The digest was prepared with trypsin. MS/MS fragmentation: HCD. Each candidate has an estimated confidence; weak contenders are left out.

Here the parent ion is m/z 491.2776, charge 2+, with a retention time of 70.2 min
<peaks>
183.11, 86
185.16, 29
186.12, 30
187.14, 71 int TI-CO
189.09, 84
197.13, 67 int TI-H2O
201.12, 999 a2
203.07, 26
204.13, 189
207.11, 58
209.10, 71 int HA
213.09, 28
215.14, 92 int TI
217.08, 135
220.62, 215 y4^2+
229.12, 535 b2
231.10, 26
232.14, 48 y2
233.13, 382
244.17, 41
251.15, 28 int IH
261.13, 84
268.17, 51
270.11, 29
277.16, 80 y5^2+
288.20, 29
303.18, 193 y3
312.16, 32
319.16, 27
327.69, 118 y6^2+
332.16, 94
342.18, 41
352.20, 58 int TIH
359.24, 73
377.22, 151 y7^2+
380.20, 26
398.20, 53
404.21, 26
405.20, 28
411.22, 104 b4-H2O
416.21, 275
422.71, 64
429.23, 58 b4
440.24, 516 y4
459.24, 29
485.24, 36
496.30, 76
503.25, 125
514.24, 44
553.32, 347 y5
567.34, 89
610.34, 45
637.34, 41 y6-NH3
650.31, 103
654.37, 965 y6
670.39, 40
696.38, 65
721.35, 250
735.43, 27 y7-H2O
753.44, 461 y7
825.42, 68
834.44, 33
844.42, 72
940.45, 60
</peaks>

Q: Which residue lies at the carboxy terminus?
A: Arginine (R).

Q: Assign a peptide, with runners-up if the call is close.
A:
* DLVTIHAGR, very high
Likely also present: M(ox)IAFSPDGK, 2+, precursor 491.24. Ions: 204.13 = y2, 261.13 = b2, 319.16 = y3, 332.16 = b3, 416.21 = y4, 503.25 = y5, 650.31 = y6, 721.35 = y7, 834.44 = y8